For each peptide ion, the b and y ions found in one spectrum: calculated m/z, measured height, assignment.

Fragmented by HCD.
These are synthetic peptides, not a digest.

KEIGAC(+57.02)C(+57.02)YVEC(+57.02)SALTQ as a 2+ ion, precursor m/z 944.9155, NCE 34
248.124 1.00 "y2", 147.076 0.73 "y1", 1081.480 0.27 "b9", 982.412 0.21 "b8", 1210.523 0.15 "b10",
499.287 0.13 "b5", 819.349 0.13 "b7", 659.318 0.10 "b6", 371.229 0.10 "b3", 605.765 0.08 "b10++",
258.145 0.06 "b2", 541.244 0.06 "b9++", 361.208 0.06 "y3", 491.710 0.05 "b8++", 428.250 0.02 "b4",
1528.623 0.02 "b13"

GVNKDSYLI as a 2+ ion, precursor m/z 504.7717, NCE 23
764.357 1.00 "b7", 877.441 0.88 "b8", 132.102 0.68 "y1", 852.446 0.37 "y7", 245.186 0.24 "y2",
157.097 0.13 "b2", 439.224 0.11 "b8++", 601.294 0.05 "b6", 382.682 0.05 "b7++", 738.403 0.04 "y6",
136.074 0.04 "Imm-Y", 514.262 0.03 "b5", 399.235 0.02 "b4", 271.140 0.02 "b3", 495.281 0.01 "y4",
426.727 0.01 "y7++"

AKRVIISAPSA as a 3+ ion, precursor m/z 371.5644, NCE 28
420.277 1.00 "b8++", 839.546 0.46 "b8", 177.087 0.26 "y2", 468.803 0.19 "b9++", 681.477 0.16 "b6",
568.393 0.15 "b5", 768.509 0.14 "b7", 384.758 0.14 "b7++", 274.140 0.11 "y3", 512.319 0.10 "b10++",
284.700 0.09 "b5++", 341.242 0.09 "b6++", 455.309 0.08 "b4", 200.139 0.03 "b2", 356.240 0.03 "b3",
228.158 0.01 "b4++"

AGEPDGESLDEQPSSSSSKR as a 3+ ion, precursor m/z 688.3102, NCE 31
835.427 1.00 "y8", 903.411 1.00 "y17++", 418.217 0.60 "y8++", 129.066 0.30 "b2", 258.108 0.29 "b3",
704.339 0.26 "y13++", 797.371 0.25 "y15++", 854.885 0.23 "y16++", 738.374 0.16 "y7", 651.342 0.15 "y6",
971.395 0.14 "b10", 604.281 0.10 "y11++", 564.310 0.08 "y5", 963.485 0.08 "y9", 660.823 0.08 "y12++",
175.119 0.08 "y1", 656.252 0.06 "b7", 1092.528 0.06 "y10", 1207.555 0.06 "y11", 546.768 0.05 "y10++",
477.278 0.05 "y4", 326.175 0.05 "y6++", 768.860 0.04 "y14++", 856.368 0.04 "b9", 996.443 0.03 "y19++",
482.246 0.03 "y9++", 390.246 0.02 "y3", 1100.438 0.02 "b11", 743.284 0.02 "b8", 470.188 0.02 "b5",
1228.496 0.02 "b12", 1407.671 0.02 "y13", 1320.639 0.02 "y12", 967.932 0.02 "y18++", 527.210 0.01 "b6",
303.214 0.01 "y2", 355.161 0.01 "b4", 369.691 0.01 "y7++", 282.659 0.01 "y5++"